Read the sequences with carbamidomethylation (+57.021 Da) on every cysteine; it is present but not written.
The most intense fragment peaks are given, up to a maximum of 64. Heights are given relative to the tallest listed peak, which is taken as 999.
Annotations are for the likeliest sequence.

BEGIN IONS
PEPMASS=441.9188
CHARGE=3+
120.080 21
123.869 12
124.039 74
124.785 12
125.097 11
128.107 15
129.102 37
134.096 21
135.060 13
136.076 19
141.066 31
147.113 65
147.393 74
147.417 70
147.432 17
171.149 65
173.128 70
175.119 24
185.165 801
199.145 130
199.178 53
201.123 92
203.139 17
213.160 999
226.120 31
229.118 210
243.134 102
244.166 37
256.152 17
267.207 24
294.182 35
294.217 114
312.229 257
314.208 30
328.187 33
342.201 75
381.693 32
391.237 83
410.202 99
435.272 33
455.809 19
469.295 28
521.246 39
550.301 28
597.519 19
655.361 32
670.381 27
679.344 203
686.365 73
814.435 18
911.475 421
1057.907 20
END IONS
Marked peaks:
147.113 y1
294.182 y2
391.237 y3
686.365 y6
911.475 y8
213.160 b2
312.229 b3
129.102 y1-H2O
294.217 b3-H2O
185.165 a2
173.128 int. VT-CO
201.123 int. VT
226.120 int. PQ
314.208 int. IVT
521.246 int. PQGTH
120.080 F immonium
Candidate: VIVTPQGTHPFK
Estimated probability: 99%
Elemental formula: C62H98N16O16 | Theoretical neutral mass: 1322.7347 Da | Share of listed intensity explained: 65% | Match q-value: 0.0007 | From protein: Uncharacterized protein LOC113502899 isoform X1 (LOC113502899, A0A7E5WI57) | Protein's organism: Trichoplusia ni | Order not shown by the fragments: V1-I2, P5-Q6, G7-H9

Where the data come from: The study's record names Spodoptera frugiperda and Trichoplusia ni. Conditions of this sample: strain: High Five; material: cells; extract: tryptic peptides, high pH reversed-phase prefractionated; method: MaxQuant Andromeda peak list, HCD FTMS. Proteins were digested with trypsin. Fragment m/z values are singly charged equivalents where a charge could be assigned, and as recorded otherwise.